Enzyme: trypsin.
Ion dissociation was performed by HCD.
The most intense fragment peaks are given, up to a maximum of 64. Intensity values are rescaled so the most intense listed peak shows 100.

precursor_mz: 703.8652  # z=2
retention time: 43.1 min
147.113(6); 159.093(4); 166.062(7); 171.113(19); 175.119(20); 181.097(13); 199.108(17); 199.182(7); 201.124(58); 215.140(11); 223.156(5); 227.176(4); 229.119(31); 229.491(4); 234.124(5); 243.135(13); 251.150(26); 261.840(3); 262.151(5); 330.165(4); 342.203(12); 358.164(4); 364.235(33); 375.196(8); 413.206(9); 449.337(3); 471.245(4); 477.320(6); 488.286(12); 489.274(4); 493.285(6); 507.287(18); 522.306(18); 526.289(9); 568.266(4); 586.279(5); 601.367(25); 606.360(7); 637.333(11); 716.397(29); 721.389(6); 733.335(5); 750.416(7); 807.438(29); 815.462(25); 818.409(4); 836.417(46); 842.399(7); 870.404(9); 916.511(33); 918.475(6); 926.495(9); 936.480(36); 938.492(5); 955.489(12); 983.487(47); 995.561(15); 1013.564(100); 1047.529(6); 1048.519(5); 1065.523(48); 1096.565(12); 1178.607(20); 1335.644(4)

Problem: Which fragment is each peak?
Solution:
175.119,y(1)
201.124,a(2)
229.119,b(2)
262.151,y(2)
342.203,b(3)
471.245,b(4)
489.274,internal LDFL
522.306,y(4)
637.333,y(5)
750.416,y(6)
807.438,y(7)
918.475,y(8)-H2O
936.480,y(8)
1065.523,y(9)
1178.607,y(10)

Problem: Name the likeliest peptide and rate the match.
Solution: DIIEEGLDFLSR
P(correct): 0.99
Another precursor seems to contribute: IHLLEDDFLPTVDLIAER [z=3] - b(2) 251.150, b(3) 364.235, y(3) 375.196, b(4) 477.320, y(4) 488.286, y(5) 601.367, b(5) 606.360, y(6) 716.397, b(6) 721.389, y(7) 815.462, b(7) 836.417, y(8) 916.511, b(8) 983.487, y(9) 1013.564, b(9) 1096.565